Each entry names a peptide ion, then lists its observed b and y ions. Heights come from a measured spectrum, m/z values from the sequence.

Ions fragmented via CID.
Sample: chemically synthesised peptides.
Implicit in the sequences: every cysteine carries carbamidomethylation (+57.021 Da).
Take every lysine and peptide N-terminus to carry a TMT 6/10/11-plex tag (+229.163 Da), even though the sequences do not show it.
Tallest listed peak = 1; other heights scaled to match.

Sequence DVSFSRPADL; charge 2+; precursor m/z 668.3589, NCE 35
345.197[0.08] b1
415.219[0.03] y4
444.266[0.04] b2
461.253[0.17] b6++
531.298[0.06] b3
545.298[0.03] b8++
602.812[1.00] b9++
658.352[0.02] y6
678.366[0.03] b4
765.398[0.03] b5
805.420[0.02] y7
892.452[0.05] y8
921.499[0.02] b6
991.521[0.07] y9

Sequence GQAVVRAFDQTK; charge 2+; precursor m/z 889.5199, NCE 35
376.276[0.10] y1
415.250[0.03] b2
477.323[0.04] y2
486.287[0.03] b3
585.356[0.05] b4
587.333[0.20] b9++
605.382[0.70] y3
646.880[0.01] y9++
651.362[0.01] b10++
682.398[0.01] y10++
684.424[0.04] b5
701.886[0.02] b11++
720.409[0.04] y4
840.525[0.04] b6
867.477[0.33] y5
938.514[0.05] y6
1058.631[0.03] b8
1094.616[0.02] y7
1173.658[1.00] b9
1193.684[0.02] y8
1292.752[0.02] y9
1301.716[0.03] b10
1363.790[0.01] y10
1402.764[0.03] b11

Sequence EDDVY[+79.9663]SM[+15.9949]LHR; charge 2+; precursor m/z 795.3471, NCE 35
312.178[0.07] y2
359.213[0.13] b1
425.262[0.06] y3
451.683[0.02] y6++
474.240[0.57] b2
501.217[0.01] y7++
572.297[0.06] y4
589.267[1.00] b3
616.244[0.02] y9++
659.329[0.03] y5
688.335[0.13] b4
708.291[0.12] b9++
902.359[0.08] y6
931.365[0.08] b5
1001.427[0.52] y7
1018.397[0.07] b6
1116.454[0.38] y8
1165.432[0.03] b7
1231.481[0.09] y9
1278.516[0.08] b8
1415.575[0.20] b9

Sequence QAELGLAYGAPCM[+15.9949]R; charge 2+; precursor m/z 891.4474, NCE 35
358.229[0.30] b1
429.266[0.20] b2
558.308[0.70] b3
579.238[0.20] y4
671.393[0.50] b4
707.296[0.20] y6
728.414[0.40] b5
841.498[0.50] b6
870.360[0.20] y7
912.535[0.70] b7
941.397[0.20] y8
1075.599[0.50] b8
1111.502[0.30] y10
1132.620[0.30] b9
1203.657[1.00] b10
1224.586[0.20] y11
1353.629[0.10] y12
1424.666[0.20] y13

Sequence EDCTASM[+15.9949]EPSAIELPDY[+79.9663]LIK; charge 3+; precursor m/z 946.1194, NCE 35
301.726[0.03] y3++
359.213[0.04] b1
376.276[0.40] y1
474.240[0.07] b2
480.754[0.03] y5++
489.360[0.10] y2
529.280[0.47] y6++
602.444[0.06] y3
634.270[0.06] b3
650.344[0.11] y8++
706.886[0.14] y9++
735.318[0.10] b4
742.404[0.10] y10++
785.920[0.05] y11++
806.355[0.29] b5
834.447[0.47] y12++
845.474[0.10] y4
893.387[0.27] b6
898.968[0.26] y13++
960.500[0.07] y5
972.486[0.12] y14++
1016.002[0.10] y15++
1040.423[0.22] b7
1051.520[0.07] y16++
1057.553[1.00] y6
1102.044[0.06] y17++
1169.465[0.41] b8
1170.637[0.32] y7
1182.059[0.01] y18++
1239.573[0.03] y19++
1266.518[0.03] b9
1299.680[0.10] y8
1353.550[0.05] b10
1412.764[0.05] y9
1424.587[0.09] b11
1537.671[0.07] b12
1666.714[0.09] b13
1667.886[0.07] y12
1779.798[0.16] b14

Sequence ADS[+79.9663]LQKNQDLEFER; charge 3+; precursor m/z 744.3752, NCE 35
416.234[0.03] b2
451.230[0.01] y3
693.357[0.04] y5
704.375[0.02] y9++
712.371[1.00] b8++
768.404[0.01] y10++
769.884[0.04] b9++
824.946[0.05] y11++
826.426[0.02] b10++
890.948[0.02] b11++
908.446[0.02] y12++
1029.003[0.01] b13++

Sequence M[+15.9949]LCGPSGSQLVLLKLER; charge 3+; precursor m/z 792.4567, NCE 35
774.503[1.00] y4
943.540[1.00] y15++
1000.672[1.00] y6
1101.125[1.00] b16++

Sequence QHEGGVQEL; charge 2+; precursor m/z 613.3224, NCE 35
358.229[0.03] b1
369.690[0.03] b5++
389.203[0.02] y3
419.224[0.07] b6++
483.254[0.52] b7++
495.288[0.07] b2
547.775[1.00] b8++
602.314[0.02] y6
624.330[0.06] b3
681.352[0.02] b4
731.357[0.02] y7
738.373[0.03] b5
837.442[0.21] b6
868.416[0.01] y8
965.500[0.05] b7

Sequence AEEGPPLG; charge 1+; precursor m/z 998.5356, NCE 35
301.207[0.09] b1
383.229[0.14] y4
430.250[0.46] b2
440.250[0.02] y5
559.292[1.00] b3
616.314[0.97] b4
698.336[0.03] y7
713.367[0.35] b5
810.419[0.11] b6
923.504[0.90] b7

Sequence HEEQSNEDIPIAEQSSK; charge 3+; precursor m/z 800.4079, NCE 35
248.639[0.04] b2++
339.703[0.03] y4++
367.229[0.02] b1
376.276[0.14] y1
377.190[0.04] b4++
463.308[0.28] y2
496.272[0.02] b2
542.249[0.12] b7++
544.811[0.57] y8++
550.340[0.33] y3
599.762[1.00] b8++
601.353[0.07] y9++
625.314[0.05] b3
656.304[0.70] b9++
658.867[0.02] y10++
678.398[0.20] y4
704.831[0.11] b10++
723.388[0.04] y11++
753.373[0.06] b4
761.373[0.33] b11++
780.409[0.13] y12++
807.441[0.11] y5
840.405[0.01] b5
861.413[0.22] b13++
878.478[0.30] y6
887.955[0.03] y14++
925.442[0.35] b14++
952.476[0.02] y15++
954.448[0.03] b6
968.958[0.39] b15++
991.562[0.04] y7
1012.474[0.13] b16++
1016.997[0.01] y16++
1083.490[0.03] b7
1088.615[0.49] y8
1198.517[0.08] b8
1201.699[0.01] y9
1311.601[0.50] b9
1316.726[0.01] y10
1445.769[0.02] y11